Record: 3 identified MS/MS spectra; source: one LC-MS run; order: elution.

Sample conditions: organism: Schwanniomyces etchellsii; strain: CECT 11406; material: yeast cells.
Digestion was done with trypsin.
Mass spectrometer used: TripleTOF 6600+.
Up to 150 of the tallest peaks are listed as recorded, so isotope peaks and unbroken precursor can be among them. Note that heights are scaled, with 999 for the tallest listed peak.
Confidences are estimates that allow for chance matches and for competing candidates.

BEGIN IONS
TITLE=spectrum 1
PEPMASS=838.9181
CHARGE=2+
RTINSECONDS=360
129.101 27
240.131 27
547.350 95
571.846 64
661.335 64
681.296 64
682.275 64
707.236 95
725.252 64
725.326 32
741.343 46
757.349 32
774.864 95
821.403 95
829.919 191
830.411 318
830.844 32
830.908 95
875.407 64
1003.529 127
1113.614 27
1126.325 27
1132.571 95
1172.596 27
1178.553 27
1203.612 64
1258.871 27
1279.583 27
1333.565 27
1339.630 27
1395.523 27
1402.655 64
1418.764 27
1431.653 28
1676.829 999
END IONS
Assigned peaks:
y8	1003.529
y9 +E	1132.571
y10 +A	1203.612
b12	1402.655
b13-NH3++	757.349
parent-H2O++	829.919
parent-NH3++	830.411
parent-NH3++ isotope	830.908
Ranking:
1. QMTLAEKDEAERQK 0.90
Modified residues: none; Elemental formula: C68H117N21O26S; Calculated monoisotopic mass: 1675.8199 Da

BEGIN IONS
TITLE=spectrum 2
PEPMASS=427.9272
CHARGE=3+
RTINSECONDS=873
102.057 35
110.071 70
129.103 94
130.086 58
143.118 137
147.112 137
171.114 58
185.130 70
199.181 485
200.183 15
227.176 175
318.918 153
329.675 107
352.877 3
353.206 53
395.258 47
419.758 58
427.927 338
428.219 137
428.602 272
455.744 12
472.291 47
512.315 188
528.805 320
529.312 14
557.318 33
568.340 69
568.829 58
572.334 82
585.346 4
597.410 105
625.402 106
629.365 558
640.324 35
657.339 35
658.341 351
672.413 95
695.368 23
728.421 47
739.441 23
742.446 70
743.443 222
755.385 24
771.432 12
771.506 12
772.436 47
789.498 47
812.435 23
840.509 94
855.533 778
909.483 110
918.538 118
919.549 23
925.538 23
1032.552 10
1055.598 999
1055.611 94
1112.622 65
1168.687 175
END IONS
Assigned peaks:
y1 +K	147.112
y6	789.498
y6++	395.258
y7 +E	918.538
y8 +H	1055.598
y9 +I	1168.687
b2 +LI	227.176
b6	812.435
b7 +I	925.538
b9++ +PL	568.340
y1-H2O	129.103
y1-NH3	130.086
a2	199.181
parent+++	427.927
imm. E	102.057
imm. H	110.071
a2 isotope	200.183
y7 isotope	919.549
Ranking:
1. LIHEYRIPLK 0.99
Modified residues: none; Elemental formula: C61H100N16O14; Calculated monoisotopic mass: 1280.7605 Da

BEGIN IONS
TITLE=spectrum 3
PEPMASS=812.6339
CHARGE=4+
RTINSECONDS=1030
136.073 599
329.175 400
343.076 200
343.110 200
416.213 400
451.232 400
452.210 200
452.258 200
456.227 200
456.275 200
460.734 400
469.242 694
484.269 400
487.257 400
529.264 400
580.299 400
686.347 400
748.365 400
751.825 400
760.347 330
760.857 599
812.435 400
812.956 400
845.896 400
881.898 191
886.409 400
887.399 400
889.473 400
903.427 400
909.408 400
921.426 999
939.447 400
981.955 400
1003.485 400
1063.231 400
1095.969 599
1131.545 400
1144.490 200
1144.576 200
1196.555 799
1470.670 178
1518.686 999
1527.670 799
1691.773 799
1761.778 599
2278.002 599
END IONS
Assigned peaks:
y8	886.409
y14	1470.670
y15 +G	1527.670
y17 +AY	1761.778
y21++	1095.969
y22 +S	2278.002
b5	416.213
b6 +A	487.257
y9-H2O	939.447
b6-H2O	469.242
imm. Y	136.073
Ranking:
1. GLSSAAPTTALSDNSLAYGTTSSHAGHETASER 0.90
Modified residues: none; Elemental formula: C133H211N41O54; Calculated monoisotopic mass: 3246.5025 Da